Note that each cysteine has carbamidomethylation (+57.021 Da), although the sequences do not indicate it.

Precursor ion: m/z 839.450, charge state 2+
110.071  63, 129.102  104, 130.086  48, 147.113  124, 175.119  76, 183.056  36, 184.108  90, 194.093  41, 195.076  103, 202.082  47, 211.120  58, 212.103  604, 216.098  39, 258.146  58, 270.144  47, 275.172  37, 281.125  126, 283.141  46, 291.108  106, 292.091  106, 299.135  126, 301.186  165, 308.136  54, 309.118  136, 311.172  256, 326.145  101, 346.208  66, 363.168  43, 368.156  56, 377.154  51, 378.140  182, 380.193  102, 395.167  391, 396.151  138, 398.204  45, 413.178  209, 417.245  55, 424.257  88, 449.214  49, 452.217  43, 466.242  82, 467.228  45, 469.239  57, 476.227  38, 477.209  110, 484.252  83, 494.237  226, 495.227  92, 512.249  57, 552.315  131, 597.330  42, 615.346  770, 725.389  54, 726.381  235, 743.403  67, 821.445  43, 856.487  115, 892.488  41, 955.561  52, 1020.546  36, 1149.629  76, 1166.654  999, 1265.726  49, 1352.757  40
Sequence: NPNSVPNVIQPTAAQK
Probability: 0.99
Molecular formula: C72H120N22O24
Order taken from the database: N1-P2, P6-N7, P11-T12
Explained peaks:
y11: 1166.654
y6: 615.346
b2: 212.103
b4-H2O: 395.167
VPN internal: 311.172
y7-NH3: 726.381
b5-H2O: 494.237
b4: 413.178
b4-NH3: 396.151
b3-NH3: 309.118
PNVIQ internal: 552.315
PNS-H2O internal: 281.125
PNS internal: 299.135
y1: 147.113
y8: 856.487
y1-H2O: 129.102
b2-NH3: 195.076
b3: 326.145
b5-NH3: 495.227
a2: 184.108
PNVI internal: 424.257
a5: 484.252
y11-NH3: 1149.629
y7: 743.403
y3: 346.208
y2-NH3: 258.146
b5: 512.249
PTAAQ internal: 469.239
y4: 417.245
b3-H2O: 308.136
y7-H2O: 725.389
y9: 955.561
y12: 1265.726
y1-NH3: 130.086
PTA internal: 270.144
NS internal: 202.082
PNSV internal: 398.204
y6-H2O: 597.330
b2-H2O: 194.093
y13: 1352.757
y2: 275.172

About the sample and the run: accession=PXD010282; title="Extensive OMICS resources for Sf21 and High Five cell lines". Species in the dataset: Spodoptera frugiperda and Trichoplusia ni. Sample details: strain: Sf21; material: cells; extract: tryptic peptides, high pH reversed-phase prefractionated; method: MaxQuant Andromeda peak list, HCD FTMS. Digestion enzyme: trypsin. Peaks come from MaxQuant's processed lists, in which most multiply charged fragments are given as 1+.